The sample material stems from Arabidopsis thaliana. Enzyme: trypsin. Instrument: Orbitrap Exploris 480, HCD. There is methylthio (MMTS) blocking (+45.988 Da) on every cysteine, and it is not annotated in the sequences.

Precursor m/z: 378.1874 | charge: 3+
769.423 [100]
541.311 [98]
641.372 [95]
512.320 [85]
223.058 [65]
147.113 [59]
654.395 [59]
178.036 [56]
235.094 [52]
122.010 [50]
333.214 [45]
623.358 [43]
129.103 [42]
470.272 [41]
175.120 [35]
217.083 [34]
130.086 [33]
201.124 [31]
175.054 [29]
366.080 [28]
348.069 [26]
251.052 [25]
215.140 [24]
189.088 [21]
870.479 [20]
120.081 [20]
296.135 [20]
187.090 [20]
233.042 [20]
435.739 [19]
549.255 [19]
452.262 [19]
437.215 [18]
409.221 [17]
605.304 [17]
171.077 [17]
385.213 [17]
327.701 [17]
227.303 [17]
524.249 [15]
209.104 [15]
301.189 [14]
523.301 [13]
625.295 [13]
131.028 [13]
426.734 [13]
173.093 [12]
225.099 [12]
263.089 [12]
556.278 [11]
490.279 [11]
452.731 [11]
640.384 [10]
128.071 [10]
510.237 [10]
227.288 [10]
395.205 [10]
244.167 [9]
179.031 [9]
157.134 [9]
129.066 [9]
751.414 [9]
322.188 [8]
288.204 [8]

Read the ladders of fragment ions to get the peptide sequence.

At charge 3+, a precursor m/z of 378.1874 gives a neutral mass of 1131.540 Da.

In the y series, reading runs from the C-terminus and begins at water plus a proton (19.018):
y1 147.113: +128.095 = K
y3 333.214: +186.101 = a gap that could be S + V
y4 470.272: +137.058 = H
y5 541.311: +71.039 = A
y6 654.395: +113.084 = L/I
y7 769.423: +115.028 = D
y8 870.479: +101.056 = T
Last y ion to whole peptide (MH+): 262.07 = a gap that could be C(+45.99) + L/I, or D + M(+15.99), or M + M

The steps fix [gap 262.07]TDLAH[gap 186.101]K, where a mass stands for residues that they leave open. Any L could be I.

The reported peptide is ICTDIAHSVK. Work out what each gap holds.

The gap of 262.07 is IC(+45.99), calculated 262.081.
The gap of 186.101 is SV, calculated 186.100.
The peptide's calculated mass is 1131.542 Da.

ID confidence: near certain, 99%
Marked peaks: 129.103 = y1-H2O; 130.086 = y1-NH3; 147.113 = y1; 235.094 = a2; 263.089 = b2; 296.135 = internal AHS; 322.188 = internal IAH; 327.701 = y6 2+; 333.214 = y3; 348.069 = internal CTD-H2O; 366.080 = internal CTD; 385.213 = y7 2+; 395.205 = internal AHSV; 409.221 = internal IAHS; 426.734 = y8-H2O 2+; 435.739 = y8 2+; 437.215 = internal DIAH; 452.262 = y4-H2O; 470.272 = y4; 510.237 = y9 2+; 523.301 = y5-H2O; 541.311 = y5; 654.395 = y6; 751.414 = y7-H2O; 769.423 = y7; 870.479 = y8